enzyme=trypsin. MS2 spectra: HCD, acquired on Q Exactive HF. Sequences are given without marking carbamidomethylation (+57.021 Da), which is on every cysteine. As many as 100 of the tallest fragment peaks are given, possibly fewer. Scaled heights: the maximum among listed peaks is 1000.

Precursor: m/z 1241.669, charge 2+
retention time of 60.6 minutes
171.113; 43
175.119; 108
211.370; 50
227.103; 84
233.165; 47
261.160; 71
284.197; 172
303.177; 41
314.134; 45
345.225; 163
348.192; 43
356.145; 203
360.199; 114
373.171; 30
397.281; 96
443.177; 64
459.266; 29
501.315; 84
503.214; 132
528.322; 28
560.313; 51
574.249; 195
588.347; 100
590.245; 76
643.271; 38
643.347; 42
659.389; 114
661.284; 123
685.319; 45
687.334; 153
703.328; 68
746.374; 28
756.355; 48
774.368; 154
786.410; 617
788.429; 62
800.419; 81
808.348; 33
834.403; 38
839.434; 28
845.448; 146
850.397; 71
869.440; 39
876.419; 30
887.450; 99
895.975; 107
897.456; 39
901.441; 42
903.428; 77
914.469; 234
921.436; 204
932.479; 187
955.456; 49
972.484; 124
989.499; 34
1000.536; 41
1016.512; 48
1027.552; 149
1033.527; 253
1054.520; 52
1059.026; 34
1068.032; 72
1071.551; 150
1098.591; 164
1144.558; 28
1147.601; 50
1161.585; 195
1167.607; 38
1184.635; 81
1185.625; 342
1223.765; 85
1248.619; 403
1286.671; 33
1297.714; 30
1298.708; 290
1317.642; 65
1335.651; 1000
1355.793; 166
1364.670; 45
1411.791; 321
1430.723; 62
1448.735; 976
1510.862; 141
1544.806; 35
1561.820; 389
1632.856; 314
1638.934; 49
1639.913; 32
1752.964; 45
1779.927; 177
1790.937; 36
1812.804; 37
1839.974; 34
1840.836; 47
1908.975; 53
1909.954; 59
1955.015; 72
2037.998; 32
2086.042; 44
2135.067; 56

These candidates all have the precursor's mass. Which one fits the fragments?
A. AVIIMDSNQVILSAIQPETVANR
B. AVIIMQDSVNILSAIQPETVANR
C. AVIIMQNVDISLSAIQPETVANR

AVIIMDSNQVILSAIQPETVANR, option A.

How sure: 99%
Identified fragments: y7+ (786.41), y11+ (1185.63), y13+ (1411.79), y12+ (1298.71), y8+ (914.47), b3+ (284.20), y10+ (1098.59), b10+ (1071.55), y9+ (1027.55), y14+ (1510.86), b9+ (972.48), y3+ (360.20), y1+ (175.12), b4+ (397.28), b11+ (1184.64), y18+ (1955.02), b10-NH3+ (1054.52), y5+ (560.31), b9-NH3+ (955.46), y16+ (1752.96), y19+ (2086.04), b2+ (171.11), b6+ (643.35), b11-NH3+ (1167.61), b12+ (1297.71), y4+ (459.27), b5+ (528.32)